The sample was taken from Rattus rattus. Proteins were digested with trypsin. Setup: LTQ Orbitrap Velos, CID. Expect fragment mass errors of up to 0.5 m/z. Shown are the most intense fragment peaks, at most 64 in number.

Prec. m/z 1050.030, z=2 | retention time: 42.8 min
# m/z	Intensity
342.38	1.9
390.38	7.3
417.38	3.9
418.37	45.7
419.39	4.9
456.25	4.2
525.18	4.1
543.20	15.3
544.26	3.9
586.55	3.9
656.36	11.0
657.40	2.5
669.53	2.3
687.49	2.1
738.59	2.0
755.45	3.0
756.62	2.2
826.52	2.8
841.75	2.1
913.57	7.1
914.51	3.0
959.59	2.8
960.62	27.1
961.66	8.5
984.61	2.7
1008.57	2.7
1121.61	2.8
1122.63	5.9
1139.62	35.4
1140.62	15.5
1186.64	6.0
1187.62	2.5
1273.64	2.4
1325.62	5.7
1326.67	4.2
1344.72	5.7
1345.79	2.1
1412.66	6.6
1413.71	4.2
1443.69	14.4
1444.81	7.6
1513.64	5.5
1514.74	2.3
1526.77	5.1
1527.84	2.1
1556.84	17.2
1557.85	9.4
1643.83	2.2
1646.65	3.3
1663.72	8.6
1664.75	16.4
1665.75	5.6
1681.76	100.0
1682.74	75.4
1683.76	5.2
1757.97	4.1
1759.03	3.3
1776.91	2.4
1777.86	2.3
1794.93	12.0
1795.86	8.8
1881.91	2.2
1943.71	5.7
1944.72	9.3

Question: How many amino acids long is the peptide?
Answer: The peptide is 18 residues long.

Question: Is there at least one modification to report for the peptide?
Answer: Yes: an iTRAQ 8-plex tag on the N-terminus.

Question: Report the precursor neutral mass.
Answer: The value is 2098.045 Da, the product of (m/z − 1.00728) and 2.

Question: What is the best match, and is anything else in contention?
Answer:
- (+304.21)-LPATSGEPESAVISNGEH, almost certain, 99%

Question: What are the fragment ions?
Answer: 390.38 (a1), 418.37 (b1), 419.39 (b1 iso1), 456.25 (y4), 525.18 (y5-H2O), 543.20 (y5), 544.26 (y5 iso1), 586.55 (b3), 656.36 (y6), 657.40 (y6 iso1), 669.53 (b4-H2O), 687.49 (b4), 755.45 (y7), 826.52 (y8), 913.57 (y9), 914.51 (y9 iso1), 960.62 (b7), 961.66 (b7 iso1), 1121.61 (y11-H2O), 1122.63 (y11-NH3), 1139.62 (y11), 1140.62 (y11 iso1), 1186.64 (b9), 1187.62 (b9 iso1), 1273.64 (b10), 1325.62 (y13), 1344.72 (b11), 1345.79 (b11 iso1), 1412.66 (y14), 1413.71 (y14 iso1), 1443.69 (b12), 1444.81 (b12 iso1), 1513.64 (y15), 1514.74 (y15 iso1), 1556.84 (b13), 1557.85 (b13 iso1), 1643.83 (b14), 1663.72 (y17-H2O), 1664.75 (y17-NH3), 1665.75 (y17-NH3 iso1), 1681.76 (y17), 1682.74 (y17 iso1), 1757.97 (b15), 1759.03 (b15 iso1)

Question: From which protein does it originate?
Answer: Hydroxymethylglutaryl-CoA synthase, cytoplasmic (Hmgcs1, P17425, Rattus norvegicus), residues 503 to 520.

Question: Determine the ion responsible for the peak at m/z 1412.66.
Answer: m/z 1412.66 is due to y14, that is, the last 14 residues (SGEPESAVISNGEH), charge 1+.